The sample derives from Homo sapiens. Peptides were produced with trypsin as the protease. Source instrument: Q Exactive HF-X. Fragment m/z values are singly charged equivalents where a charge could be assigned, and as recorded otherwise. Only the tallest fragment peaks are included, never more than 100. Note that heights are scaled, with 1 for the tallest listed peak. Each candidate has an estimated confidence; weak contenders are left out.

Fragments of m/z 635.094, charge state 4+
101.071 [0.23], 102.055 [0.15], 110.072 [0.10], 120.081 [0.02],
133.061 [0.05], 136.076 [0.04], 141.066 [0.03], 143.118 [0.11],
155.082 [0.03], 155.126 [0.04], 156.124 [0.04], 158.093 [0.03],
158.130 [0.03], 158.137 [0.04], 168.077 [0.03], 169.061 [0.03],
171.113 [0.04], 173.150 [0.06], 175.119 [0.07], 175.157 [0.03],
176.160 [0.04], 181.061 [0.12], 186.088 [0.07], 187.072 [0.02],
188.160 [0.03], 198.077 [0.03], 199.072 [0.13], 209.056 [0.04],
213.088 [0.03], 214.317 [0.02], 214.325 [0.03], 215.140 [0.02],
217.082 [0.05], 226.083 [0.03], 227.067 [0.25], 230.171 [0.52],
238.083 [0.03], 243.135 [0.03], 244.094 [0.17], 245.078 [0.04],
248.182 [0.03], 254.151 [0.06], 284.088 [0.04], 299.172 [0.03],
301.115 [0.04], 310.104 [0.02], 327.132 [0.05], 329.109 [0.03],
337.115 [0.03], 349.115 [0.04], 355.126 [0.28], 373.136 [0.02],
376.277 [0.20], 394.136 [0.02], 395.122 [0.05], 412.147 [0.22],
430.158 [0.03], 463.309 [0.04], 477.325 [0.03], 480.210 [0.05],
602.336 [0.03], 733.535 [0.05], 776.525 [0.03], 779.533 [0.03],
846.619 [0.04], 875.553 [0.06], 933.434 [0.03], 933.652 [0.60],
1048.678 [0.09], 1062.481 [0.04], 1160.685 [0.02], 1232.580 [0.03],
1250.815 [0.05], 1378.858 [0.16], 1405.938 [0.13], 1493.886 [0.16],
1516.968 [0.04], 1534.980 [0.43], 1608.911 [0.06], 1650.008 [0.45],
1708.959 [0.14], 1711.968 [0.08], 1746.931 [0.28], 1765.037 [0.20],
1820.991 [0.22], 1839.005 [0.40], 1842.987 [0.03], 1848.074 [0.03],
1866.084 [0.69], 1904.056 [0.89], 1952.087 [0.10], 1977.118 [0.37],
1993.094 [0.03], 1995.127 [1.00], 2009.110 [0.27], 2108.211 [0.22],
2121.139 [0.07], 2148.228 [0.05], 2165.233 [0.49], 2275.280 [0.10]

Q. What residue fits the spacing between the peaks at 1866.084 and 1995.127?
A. Difference 129.043, in line with glutamate (E) (residue mass 129.043).

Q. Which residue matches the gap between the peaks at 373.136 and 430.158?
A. The gap is 57.022, which matches glycine (G), residue mass 57.021.

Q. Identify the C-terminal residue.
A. It is lysine (K).

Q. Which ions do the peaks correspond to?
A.
y1 +K[+229.1629]: 376.277
y2 +K[+229.1629]: 733.535
y3 +L: 846.619
y4 +S: 933.652
y5 +D: 1048.678
y6 +K[+229.1629]: 1405.938
y7 +E: 1534.980
y8 +D: 1650.008
y9 +D: 1765.037
y10 +T: 1866.084
y11 +E: 1995.127
y12 +I: 2108.211
y13 +G: 2165.233
b2 +ED: 245.078
b3 +Q: 373.136
b4 +G: 430.158
y7-H2O: 1516.968
y10-H2O: 1848.074
y11-H2O: 1977.118
y14-H2O: 2275.280
b2-H2O: 227.067
b3-H2O: 355.126
b4-H2O: 412.147
a1: 102.055
a2: 217.082
GI-CO internal: 143.118
QG-CO internal: 158.093
GI internal: 171.113
QG internal: 186.088
IE-CO internal: 215.140
IE internal: 243.135
DQ internal: 244.094
QGI internal: 299.172
DQG internal: 301.115
DEK[+229.1629] internal: 602.336
imm(Q): 101.071
cleaved tag: 230.171

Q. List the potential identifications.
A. EDQGIETDDEK[+229.1629]DSLK[+229.1629]K[+229.1629] - secure

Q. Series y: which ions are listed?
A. y1, y2, y3, y4, y5, y6, y7, y8, y9, y10, y11, y12 and y13.